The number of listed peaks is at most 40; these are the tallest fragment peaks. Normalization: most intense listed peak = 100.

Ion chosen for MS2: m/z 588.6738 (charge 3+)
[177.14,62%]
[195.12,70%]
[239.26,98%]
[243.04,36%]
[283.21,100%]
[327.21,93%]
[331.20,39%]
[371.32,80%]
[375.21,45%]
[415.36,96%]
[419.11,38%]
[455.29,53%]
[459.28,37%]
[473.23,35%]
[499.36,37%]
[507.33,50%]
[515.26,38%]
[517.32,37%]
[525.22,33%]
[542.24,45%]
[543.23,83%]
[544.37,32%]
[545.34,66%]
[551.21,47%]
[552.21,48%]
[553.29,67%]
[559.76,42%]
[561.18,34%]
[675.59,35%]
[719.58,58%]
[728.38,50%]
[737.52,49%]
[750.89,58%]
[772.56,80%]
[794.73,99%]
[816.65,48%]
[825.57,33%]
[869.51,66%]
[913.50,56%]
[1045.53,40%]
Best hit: not identified
Measured neutral mass: 1763.000 Da

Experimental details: Taxon: Homo sapiens. The digestion used trypsin. Run on LTQ Orbitrap Velos, fragmented with CID. The fragment scans are low resolution (about ±0.5 m/z).